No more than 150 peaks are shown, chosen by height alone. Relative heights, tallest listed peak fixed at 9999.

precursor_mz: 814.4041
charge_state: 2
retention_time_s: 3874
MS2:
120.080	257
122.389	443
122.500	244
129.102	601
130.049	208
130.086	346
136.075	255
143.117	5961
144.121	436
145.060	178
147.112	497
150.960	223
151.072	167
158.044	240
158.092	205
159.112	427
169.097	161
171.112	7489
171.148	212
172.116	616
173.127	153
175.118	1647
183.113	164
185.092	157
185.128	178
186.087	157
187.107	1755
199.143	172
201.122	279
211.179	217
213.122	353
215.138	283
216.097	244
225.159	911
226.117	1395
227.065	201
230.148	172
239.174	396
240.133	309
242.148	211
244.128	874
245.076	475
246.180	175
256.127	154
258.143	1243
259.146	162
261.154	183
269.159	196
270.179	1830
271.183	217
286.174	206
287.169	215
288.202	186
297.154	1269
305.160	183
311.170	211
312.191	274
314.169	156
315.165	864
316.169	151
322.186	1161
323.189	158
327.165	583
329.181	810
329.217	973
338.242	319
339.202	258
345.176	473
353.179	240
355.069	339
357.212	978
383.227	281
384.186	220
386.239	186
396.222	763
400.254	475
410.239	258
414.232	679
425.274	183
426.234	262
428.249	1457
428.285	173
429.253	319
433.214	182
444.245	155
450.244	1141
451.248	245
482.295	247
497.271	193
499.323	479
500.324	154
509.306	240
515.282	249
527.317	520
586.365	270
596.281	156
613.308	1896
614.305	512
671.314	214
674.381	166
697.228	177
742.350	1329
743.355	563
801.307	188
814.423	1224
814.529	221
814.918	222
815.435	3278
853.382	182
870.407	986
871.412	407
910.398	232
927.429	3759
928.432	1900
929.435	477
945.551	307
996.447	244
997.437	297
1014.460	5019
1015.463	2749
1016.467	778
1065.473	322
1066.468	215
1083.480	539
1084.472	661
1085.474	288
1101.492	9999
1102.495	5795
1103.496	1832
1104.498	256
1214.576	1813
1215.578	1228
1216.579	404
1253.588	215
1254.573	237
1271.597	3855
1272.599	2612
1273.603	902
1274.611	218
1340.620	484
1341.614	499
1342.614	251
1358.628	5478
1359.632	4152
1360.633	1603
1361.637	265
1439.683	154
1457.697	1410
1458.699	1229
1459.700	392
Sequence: AVVSGLSSGQEYQFR
Reliability: 0.99
Molecular formula: C71H110N20O24; Theoretical neutral mass: 1626.8002 Da; Precursor mass error: -4.0 ppm; Explained intensity: 81%; Bond coverage: 13 of 14; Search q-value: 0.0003; Source protein: Titin (Ttn, A2ASS6); Precursor neutral mass: 1626.794 Da; Peptide ends: one end was not made by the enzyme
Fragment annotation: imm F 120.080; imm Y 136.075; a2 143.117; a2 iso1 144.121; int SG 145.060; y1-NH3 158.092; int VS-CO 159.112; int VS-H2O 169.097; b2 171.112; int VV-CO 171.148; b2 iso1 172.116; int LS-CO 173.127; y1 175.118; int LS-H2O 183.113; int GQ 186.087; int VS 187.107; int VV 199.143; int LS 201.122; int VSG-H2O 226.117; int SGL-H2O 240.133; int VSG 244.128; int SGL 258.143; int SGL iso1 259.146; b3 270.179; b3 iso1 271.183; int VVS 286.174; y2-NH3 305.160; y2 322.186; y2 iso1 323.189; a4 329.217; b4-H2O 339.202; int SGLS 345.176; b4 357.212; a5 386.239; b5-H2O 396.222; b5 414.232; y3-NH3 433.214; y3 450.244; y3 iso1 451.248; a6 499.323; a6 iso1 500.324; b6-H2O 509.306; b6 527.317; y4-NH3 596.281; y4 613.308; y4 iso1 614.305; y5 742.350; y5 iso1 743.355; y6-NH3 853.382; y6 870.407; y6 iso1 871.412; y7-NH3 910.398; y7 927.429; y7 iso1 928.432; y7 iso2 929.435; y8-H2O 996.447; y8-NH3 997.437; y8 1014.460; y8 iso1 1015.463; y8 iso2 1016.467; y9-H2O 1083.480; y9-NH3 1084.472; y9-NH3 iso1 1085.474; y9 1101.492; y9 iso1 1102.495; y9 iso2 1103.496; y9 iso3 1104.498; y10 1214.576; y10 iso1 1215.578; y10 iso2 1216.579; y11-H2O 1253.588; y11-NH3 1254.573; y11 1271.597; y11 iso1 1272.599; y11 iso2 1273.603; y11 iso3 1274.611; y12-H2O 1340.620; y12-H2O iso1 1341.614; y12-H2O iso2 1342.614; y12 1358.628; y12 iso1 1359.632; y12 iso2 1360.633; y12 iso3 1361.637; y13-H2O 1439.683; y13 1457.697; y13 iso1 1458.699; y13 iso2 1459.700

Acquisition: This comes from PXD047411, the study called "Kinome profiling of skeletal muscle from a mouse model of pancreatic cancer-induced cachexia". Sample source (organism): Mus musculus. Proteolysis: trypsin. Note that the data were acquired on Q Exactive HF with HCD fragmentation.